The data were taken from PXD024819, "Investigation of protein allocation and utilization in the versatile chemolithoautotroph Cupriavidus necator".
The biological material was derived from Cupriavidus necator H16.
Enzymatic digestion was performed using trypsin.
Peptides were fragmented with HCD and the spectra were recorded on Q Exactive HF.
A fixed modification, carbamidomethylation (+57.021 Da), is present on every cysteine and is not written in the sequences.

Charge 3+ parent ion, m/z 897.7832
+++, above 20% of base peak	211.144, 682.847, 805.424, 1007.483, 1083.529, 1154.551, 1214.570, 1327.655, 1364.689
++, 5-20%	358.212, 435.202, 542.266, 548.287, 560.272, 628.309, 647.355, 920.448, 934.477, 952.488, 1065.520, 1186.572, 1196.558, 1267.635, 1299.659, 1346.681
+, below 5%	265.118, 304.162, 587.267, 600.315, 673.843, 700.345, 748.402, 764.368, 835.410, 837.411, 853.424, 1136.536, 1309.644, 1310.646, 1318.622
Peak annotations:
304.16	y_2
435.20	y_3
548.29	y_4
647.36	y_5
748.40	y_6
805.42	y_7
920.45	y_8
1007.48	y_9
1154.55	y_10
1267.64	y_11
1364.69	y_12
682.85	y_12(2+)
628.31	b_5
853.42	b_8
952.49	b_9
1083.53	b_10
542.27	b_10(2+)
1214.57	b_11
1327.66	b_12
1136.54	y_10-H2O
1346.68	y_12-H2O
673.84	y_12-H2O(2+)
764.37	b_7-H2O
835.41	b_8-H2O
934.48	b_9-H2O
1065.52	b_10-H2O
1196.56	b_11-H2O
1309.64	b_12-H2O
265.12	a_2
600.32	a_5
1186.57	a_11
1299.66	a_12
211.14	IP internal
358.21	PLF internal
560.27	PLFSD internal
587.27	PGAVMM internal
1310.65	b_12-H2O 13C
Peptide call: EYVVHPGAVMMIPLFSDGTVLMER, probability 99%
Modifications: none
Elemental formula: C121H191N29O34S3
Explained intensity: 98%
Bond coverage: 16 of 23
Organism: Cupriavidus necator
Observed mass: 2690.328 Da